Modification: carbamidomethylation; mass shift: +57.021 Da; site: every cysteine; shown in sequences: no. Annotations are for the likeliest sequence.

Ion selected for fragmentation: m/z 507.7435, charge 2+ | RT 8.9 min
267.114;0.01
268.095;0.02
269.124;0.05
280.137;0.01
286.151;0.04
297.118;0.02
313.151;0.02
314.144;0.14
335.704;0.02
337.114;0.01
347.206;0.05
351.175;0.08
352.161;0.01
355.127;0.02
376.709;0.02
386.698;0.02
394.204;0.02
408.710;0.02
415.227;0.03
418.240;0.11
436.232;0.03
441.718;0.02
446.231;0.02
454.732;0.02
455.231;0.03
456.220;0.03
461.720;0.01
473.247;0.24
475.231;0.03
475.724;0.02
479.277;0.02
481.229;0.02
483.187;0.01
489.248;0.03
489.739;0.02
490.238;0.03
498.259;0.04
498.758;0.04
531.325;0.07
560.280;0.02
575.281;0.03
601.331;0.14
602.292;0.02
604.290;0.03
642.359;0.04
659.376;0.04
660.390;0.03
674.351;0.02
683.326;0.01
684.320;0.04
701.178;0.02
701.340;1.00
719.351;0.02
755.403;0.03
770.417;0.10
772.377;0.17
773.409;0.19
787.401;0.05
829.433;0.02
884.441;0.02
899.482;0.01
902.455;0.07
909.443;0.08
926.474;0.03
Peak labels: 473.247 = y4, 604.290 = y5, 701.340 = y6, 351.175 = y6++, 772.377 = y7, 386.698 = y7++, 314.144 = b4, 455.231 = y4-H2O, 456.220 = y4-NH3, 683.326 = y6-H2O, 684.320 = y6-NH3, 441.718 = y8-H2O++, 297.118 = b4-NH3, 286.151 = a4
Best candidate: GGQAPMPSNR
Posterior probability: 0.90
Other contenders: -
PTMs: none | Theoretical neutral mass: 1013.4713 Da | Precursor mass error: +1.2 ppm | Matched intensity: 51% | Cleavages seen: 4 of 9 | Source protein: Small ribosomal subunit protein uS3 (rpsC, Q1D769) | Position in protein: 211-220 | Taxon: Myxococcus xanthus | Precursor neutral mass: 1013.472 Da | Order not shown by the fragments: G1-Q3, P7-R10

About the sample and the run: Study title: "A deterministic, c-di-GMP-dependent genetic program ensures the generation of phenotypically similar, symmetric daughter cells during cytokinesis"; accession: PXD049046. The biological source of the sample is Myxococcus xanthus. Recorded for this sample: material: cells; treatment: biotin 100 µM and cephalexin 35 µg/ml; time: 4 h; medium: 1% CTT liquid medium; extract: streptavidin enrichment of biotinylated proteins, on-bead tryptic digest. Digestion protease: trypsin. Peptides were fragmented with HCD and the spectra were recorded on Orbitrap Exploris 480.